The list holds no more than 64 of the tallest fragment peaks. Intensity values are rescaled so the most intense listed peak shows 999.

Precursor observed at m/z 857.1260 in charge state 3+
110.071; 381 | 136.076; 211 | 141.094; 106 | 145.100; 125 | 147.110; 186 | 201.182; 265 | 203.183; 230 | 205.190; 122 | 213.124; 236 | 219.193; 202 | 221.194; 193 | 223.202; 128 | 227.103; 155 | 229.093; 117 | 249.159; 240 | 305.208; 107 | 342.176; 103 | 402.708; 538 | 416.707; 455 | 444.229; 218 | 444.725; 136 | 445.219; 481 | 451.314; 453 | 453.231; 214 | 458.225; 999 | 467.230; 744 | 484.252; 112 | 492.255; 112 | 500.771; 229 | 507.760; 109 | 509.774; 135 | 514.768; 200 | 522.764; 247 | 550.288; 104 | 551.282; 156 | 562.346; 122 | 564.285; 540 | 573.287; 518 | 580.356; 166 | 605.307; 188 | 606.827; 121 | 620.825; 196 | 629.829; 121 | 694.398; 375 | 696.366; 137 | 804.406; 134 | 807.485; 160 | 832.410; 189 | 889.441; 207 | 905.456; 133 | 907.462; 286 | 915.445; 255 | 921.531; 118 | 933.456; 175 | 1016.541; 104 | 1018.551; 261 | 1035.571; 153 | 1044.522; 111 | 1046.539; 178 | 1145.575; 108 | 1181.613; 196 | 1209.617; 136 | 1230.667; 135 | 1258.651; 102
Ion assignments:
y1 +K(+304.21)	451.314
y2 +E	580.356
y3 +N	694.398
y4 +L	807.485
y5 +N	921.531
y6 +N	1035.571
b2 +(+42.01)-AV	213.124
b6	696.366
b8 +PN	907.462
b9 +H	1044.522
b9++	522.764
b10 +T	1145.575
b10++	573.287
b11 +I	1258.651
b11++	629.829
y2-H2O	562.346
y6-NH3	1018.551
y6-NH3++	509.774
b8-H2O	889.441
b10-H2O++	564.285
b11-H2O++	620.825
internal INN	342.176
internal PETR	484.252
Imm-H	110.071
Imm-Y	136.076
Peptide: (+42.01)-AVPETRPNHTIYINNLNEK(+304.21), probability 0.99
Calculated mass: 2568.3603 Da
Precursor mass error: -1.6 ppm
Organism: Capra hircus

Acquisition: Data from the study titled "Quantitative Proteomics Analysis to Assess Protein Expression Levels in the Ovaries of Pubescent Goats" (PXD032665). Species of origin: Capra hircus. Ovarian proteins extracted, trypsin digested, iTRAQ labelled and pooled; Easy-nLC 1200 C18 nano-LC (60 min gradient) coupled to Orbitrap Exploris 480, nano-ESI positive, data-dependent acquisition with HCD. Recorded for this sample: strain: Anhui white goat; material: ovary; itraq mix: prepubertal and pubertal ovaries. The peptides come from proteins digested with trypsin.